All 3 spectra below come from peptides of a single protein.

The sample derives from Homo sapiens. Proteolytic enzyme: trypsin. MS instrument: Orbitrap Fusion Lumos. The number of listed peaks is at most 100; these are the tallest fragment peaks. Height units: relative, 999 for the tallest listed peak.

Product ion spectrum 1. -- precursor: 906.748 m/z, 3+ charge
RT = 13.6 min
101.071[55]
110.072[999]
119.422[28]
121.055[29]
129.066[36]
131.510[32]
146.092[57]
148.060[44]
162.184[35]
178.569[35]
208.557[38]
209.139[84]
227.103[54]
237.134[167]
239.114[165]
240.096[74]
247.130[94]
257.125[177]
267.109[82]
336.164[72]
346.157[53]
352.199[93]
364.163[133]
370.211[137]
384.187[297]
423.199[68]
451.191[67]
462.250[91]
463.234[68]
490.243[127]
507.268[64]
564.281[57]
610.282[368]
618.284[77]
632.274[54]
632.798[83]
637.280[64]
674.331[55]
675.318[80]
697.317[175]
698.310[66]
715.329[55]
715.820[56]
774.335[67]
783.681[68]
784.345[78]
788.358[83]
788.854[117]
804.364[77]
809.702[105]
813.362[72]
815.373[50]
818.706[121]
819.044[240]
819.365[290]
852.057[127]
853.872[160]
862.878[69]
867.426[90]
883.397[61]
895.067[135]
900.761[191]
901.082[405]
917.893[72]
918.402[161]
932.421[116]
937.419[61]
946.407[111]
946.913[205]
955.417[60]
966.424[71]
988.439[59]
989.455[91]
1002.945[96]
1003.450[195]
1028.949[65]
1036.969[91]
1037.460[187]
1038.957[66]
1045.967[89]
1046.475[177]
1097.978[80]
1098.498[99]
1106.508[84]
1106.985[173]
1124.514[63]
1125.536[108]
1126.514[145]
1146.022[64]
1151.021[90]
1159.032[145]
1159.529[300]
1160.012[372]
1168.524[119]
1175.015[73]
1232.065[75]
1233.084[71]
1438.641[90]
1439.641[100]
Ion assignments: 101.071 is a1+; 110.072 is H immonium; 148.060 is y1+; 209.139 is internal-HV-CO; 227.103 is internal-PE; 237.134 is internal-HV; 239.114 is b2-H2O+; 240.096 is b2-NH3+; 247.130 is y2+; 257.125 is b2+; 267.109 is internal-EH; 352.199 is b3-H2O+; 364.163 is internal-PEH; 370.211 is b3+; 384.187 is y3+; 451.191 is internal-SPEH; 490.243 is b4-NH3+; 507.268 is b4+; 564.281 is b5+; 610.282 is y5+; 618.284 is y11-H2O++; 632.274 is b11-NH3++; 674.331 is b6-H2O+; 675.318 is b6-NH3+; 697.317 is y6+; 783.681 is y21+++; 788.358 is y14++; 788.854 is b14-H2O++; 804.364 is b7-NH3+; 853.872 is b15-NH3++; 867.426 is y8+; 901.082 is precursor-NH3+++; 917.893 is b16-NH3++; 932.421 is b8-NH3+; 946.407 is b17-NH3++; 946.913 is b17-NH3++ isotope; 989.455 is b9-NH3+; 1002.945 is b18-NH3++; 1003.450 is b18-NH3++ isotope; 1045.967 is b19-H2O++; 1046.475 is b19-NH3++; 1097.978 is y20-NH3++; 1124.514 is y10+; 1125.536 is b10-H2O+; 1126.514 is b10-NH3+; 1159.032 is b21-H2O++; 1159.529 is b21-NH3++; 1175.015 is y21++; 1438.641 is y13+; 1439.641 is y13+ isotope
Best match: QQLHGQEQGHHGQEEQGLSPEHVE
How sure: 99%

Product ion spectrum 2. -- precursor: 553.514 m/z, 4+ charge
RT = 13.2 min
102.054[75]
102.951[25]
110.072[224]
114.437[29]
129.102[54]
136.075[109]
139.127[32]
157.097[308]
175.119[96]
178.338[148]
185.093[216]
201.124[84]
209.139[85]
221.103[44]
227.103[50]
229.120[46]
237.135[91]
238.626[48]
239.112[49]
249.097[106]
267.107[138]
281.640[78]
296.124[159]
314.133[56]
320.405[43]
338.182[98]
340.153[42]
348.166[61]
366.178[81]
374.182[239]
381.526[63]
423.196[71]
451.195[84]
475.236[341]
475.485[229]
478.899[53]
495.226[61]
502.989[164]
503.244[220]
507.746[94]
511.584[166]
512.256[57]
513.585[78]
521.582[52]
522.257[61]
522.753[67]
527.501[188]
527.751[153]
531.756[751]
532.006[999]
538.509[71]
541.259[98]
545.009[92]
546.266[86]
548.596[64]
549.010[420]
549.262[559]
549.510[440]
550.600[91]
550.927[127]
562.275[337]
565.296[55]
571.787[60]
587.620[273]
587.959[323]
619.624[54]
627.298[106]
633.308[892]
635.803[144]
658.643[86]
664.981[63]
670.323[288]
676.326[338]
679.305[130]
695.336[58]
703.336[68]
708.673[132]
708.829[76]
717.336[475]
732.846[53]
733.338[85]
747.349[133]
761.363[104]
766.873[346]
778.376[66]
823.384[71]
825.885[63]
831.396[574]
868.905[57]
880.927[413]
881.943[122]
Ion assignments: 102.054 is E immonium; 110.072 is H immonium; 136.075 is Y immonium; 157.097 is a2+; 175.119 is y1+; 185.093 is b2+; 201.124 is internal-VE-CO; 209.139 is internal-HV-CO; 227.103 is internal-PE; 229.120 is internal-VE; 237.135 is internal-HV; 249.097 is internal-EH-H2O; 267.107 is internal-EH; 281.640 is y4++; 296.124 is b3-H2O+; 314.133 is b3+; 338.182 is y2+; 340.153 is b6++; 348.166 is internal-EHV-H2O; 366.178 is internal-EHV; 374.182 is y6++; 423.196 is a4+; 451.195 is b4+; 475.236 is y3+; 511.584 is y12+++; 531.756 is y17++++; 532.006 is y17++++ isotope; 549.010 is precursor-H2O++++; 549.262 is precursor-NH3++++; 549.510 is precursor-NH3++++ isotope; 550.600 is b14+++; 562.275 is y4+; 587.620 is y14+++; 587.959 is y14+++ isotope; 627.298 is y10-NH3++; 633.308 is y15+++; 635.803 is y10++; 676.326 is y16+++; 679.305 is b6+; 708.673 is y17+++; 708.829 is y11-NH3++; 717.336 is y11++; 732.846 is b12++; 747.349 is y6+; 761.363 is b13++; 766.873 is y12++; 778.376 is b7+; 831.396 is y13++; 868.905 is b15++; 880.927 is y14++
Best match: SPEHVEVYERTHGQSHYR
How sure: 99%

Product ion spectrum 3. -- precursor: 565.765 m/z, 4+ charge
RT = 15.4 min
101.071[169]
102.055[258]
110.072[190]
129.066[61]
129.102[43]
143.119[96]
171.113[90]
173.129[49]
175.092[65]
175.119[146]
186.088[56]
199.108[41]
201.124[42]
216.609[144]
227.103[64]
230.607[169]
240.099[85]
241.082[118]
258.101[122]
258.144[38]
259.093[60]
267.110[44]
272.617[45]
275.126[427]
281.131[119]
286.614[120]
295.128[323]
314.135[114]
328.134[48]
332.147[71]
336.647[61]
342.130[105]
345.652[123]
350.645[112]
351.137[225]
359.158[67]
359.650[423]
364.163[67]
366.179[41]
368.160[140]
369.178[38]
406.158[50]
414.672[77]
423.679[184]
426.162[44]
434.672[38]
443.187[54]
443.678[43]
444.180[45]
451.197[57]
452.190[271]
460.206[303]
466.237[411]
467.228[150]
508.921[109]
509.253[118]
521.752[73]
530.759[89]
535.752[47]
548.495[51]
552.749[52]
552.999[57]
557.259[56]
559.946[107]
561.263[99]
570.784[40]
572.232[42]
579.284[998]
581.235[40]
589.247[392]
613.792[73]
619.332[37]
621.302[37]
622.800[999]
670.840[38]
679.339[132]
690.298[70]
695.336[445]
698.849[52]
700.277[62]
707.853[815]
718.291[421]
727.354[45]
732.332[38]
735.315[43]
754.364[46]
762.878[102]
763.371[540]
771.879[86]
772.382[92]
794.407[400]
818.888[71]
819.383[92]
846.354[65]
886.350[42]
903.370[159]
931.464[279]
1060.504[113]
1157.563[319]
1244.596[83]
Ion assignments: 101.071 is Q immonium; 102.055 is E immonium; 110.072 is H immonium; 143.119 is internal-GL-CO; 171.113 is internal-GL; 173.129 is internal-LS-CO; 175.119 is y1+; 186.088 is internal-GQ; 199.108 is internal-PE-CO; 201.124 is internal-LS; 227.103 is internal-PE; 230.607 is b4++; 241.082 is internal-EE-H2O; 258.144 is internal-GLS; 259.093 is internal-EE; 267.110 is internal-EH; 275.126 is b2+; 286.614 is b5-NH3++; 295.128 is b5++; 314.135 is b3-H2O+; 332.147 is b3+; 350.645 is b6-H2O++; 351.137 is b6-NH3++; 359.650 is b6++; 364.163 is internal-PEH; 366.179 is internal-EHV; 414.672 is b7-H2O++; 423.679 is b7++; 443.678 is b8-NH3++; 444.180 is b8-NH3++ isotope; 451.197 is internal-SPEH; 452.190 is b8++; 460.206 is b4+; 466.237 is y7++; 467.228 is y3+; 521.752 is y8-H2O++; 530.759 is y8++; 561.263 is precursor-H2O++++; 579.284 is y9++; 589.247 is b5+; 613.792 is y10-H2O++; 622.800 is y10++; 679.339 is y11++; 690.298 is a6+; 695.336 is y5+; 698.849 is y12-H2O++; 700.277 is b6-H2O+; 707.853 is y12++; 718.291 is b6+; 762.878 is y13-H2O++; 763.371 is y13-NH3++; 771.879 is y13++; 772.382 is y13++ isotope; 794.407 is y6+; 846.354 is b7+; 886.350 is b8-NH3+; 903.370 is b8+; 931.464 is y7+; 1060.504 is y8+; 1157.563 is y9+; 1244.596 is y10+
Best match: HHGQEEQGLSPEHVEVYER
How sure: 99%

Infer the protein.
Protamine-2 (PRM2, P04554).

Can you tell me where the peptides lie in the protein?
QQLHGQEQGHHGQEEQGLSPEHVE (19-42), HHGQEEQGLSPEHVEVYER (28-46), SPEHVEVYERTHGQSHYR (37-54).

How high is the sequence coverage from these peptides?
The peptides cover 36 of the 102 residues, i.e. 35%.